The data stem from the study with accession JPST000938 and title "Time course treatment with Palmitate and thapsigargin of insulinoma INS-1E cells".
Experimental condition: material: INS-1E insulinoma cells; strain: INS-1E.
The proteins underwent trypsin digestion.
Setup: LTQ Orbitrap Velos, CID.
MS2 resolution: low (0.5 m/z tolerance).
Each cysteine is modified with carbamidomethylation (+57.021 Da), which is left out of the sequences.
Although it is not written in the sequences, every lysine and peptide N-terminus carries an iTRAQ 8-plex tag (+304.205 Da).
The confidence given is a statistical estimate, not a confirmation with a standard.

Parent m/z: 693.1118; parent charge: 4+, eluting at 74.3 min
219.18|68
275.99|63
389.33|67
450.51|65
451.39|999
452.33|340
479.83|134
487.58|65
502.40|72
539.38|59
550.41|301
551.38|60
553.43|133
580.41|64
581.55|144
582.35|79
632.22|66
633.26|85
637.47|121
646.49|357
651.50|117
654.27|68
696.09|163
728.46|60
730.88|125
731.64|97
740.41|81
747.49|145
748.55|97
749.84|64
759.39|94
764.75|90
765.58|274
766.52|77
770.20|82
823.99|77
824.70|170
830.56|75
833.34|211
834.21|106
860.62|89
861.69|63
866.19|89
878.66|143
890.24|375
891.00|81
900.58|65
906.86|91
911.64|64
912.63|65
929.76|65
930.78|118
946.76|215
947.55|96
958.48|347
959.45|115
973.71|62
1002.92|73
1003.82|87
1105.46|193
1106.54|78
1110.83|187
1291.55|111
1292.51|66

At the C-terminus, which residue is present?
Lysine (K)

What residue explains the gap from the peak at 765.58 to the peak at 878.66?
The gap comes to 113.08. The residue that fits is leucine or isoleucine (L/I), residue mass 113.08.

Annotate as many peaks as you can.
451.39 y(1), 550.41 y(2), 275.99 y(2)^2, 651.50 y(3), 765.58 y(4), 878.66 y(5), 740.41 y(10)^2, 906.86 y(13)^2, 728.46 b(3), 958.48 b(5), 479.83 b(5)^2, 1105.46 b(6), 1291.55 b(8), 646.49 b(8)^2, 696.09 b(9)^2, 890.24 b(12)^2, 946.76 b(13)^2, 1110.83 b(16)^2, 747.49 y(4)-18, 860.62 y(5)-18, 973.71 y(6)-18, 833.34 y(12)^2 or b(11)^2, 551.38 y(2) isotope, 766.52 y(4) isotope, 959.45 b(5) isotope, 1106.54 b(6) isotope, 1292.51 b(8) isotope

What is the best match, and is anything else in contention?
M(+15.99)EM(+15.99)DDFGEVFQIILNTVK [almost certain]

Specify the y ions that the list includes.
y1, y2, y3, y4, y5, y10 and y13.

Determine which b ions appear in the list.
b3, b5, b6, b8, b9, b12, b13 and b16.

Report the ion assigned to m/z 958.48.
What appears at m/z 958.48 is b(5), namely the first 5 residues (MEMDD), charge 1+.

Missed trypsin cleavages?
Count: 0.